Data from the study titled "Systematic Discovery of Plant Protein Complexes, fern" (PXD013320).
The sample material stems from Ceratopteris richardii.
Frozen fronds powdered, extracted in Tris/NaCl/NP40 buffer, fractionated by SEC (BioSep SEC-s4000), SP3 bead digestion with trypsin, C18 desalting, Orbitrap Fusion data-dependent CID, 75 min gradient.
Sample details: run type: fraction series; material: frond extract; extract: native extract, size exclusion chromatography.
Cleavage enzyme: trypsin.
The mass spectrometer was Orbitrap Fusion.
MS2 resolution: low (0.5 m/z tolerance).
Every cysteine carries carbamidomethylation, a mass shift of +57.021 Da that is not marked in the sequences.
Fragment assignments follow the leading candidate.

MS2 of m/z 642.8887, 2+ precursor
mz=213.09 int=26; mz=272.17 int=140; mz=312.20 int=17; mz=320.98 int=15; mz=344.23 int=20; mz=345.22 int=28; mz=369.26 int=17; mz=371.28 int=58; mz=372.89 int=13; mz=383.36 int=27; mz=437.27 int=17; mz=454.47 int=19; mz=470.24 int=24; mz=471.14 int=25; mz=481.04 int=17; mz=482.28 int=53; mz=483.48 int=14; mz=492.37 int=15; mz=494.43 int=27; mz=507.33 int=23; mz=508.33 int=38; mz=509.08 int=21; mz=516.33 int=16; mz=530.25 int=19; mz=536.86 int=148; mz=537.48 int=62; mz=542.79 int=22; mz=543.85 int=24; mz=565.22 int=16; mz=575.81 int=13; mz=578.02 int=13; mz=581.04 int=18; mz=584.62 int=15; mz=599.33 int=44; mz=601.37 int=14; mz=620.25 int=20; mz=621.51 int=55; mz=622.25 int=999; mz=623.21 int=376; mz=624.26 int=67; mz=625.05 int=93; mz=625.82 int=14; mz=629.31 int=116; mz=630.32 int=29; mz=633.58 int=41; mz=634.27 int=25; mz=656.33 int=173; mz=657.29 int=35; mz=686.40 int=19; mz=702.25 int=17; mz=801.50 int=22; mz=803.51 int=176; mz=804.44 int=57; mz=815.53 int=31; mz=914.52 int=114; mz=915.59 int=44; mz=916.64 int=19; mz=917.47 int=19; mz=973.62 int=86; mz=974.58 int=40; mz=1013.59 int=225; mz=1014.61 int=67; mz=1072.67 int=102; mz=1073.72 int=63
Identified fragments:
ion	m/z
b2	213.09
y2	272.17
y3	371.28
y4	470.24
b5	482.28
y10++	536.86
y5	599.33
b6	629.31
b6 isotope	630.32
y6	656.33
y6 isotope	657.29
b7	686.40
y7	803.51
y7 isotope	804.44
b8	815.53
b9	914.52
b9 isotope	915.59
y9	973.62
y9 isotope	974.58
b10	1013.59
b10 isotope	1014.61
y10	1072.67
y10 isotope	1073.72
Plausible peptides:
  IVVGLFGEVVPR [99%]
PTMs: none
Precursor error: +2.1 ppm
Bonds covered: 8 of 11
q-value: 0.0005
Species: Ceratopteris richardii
Measured neutral mass: 1283.763 Da
Order not fixed by the main ion series: I1-V2, G4-L5, P11-R12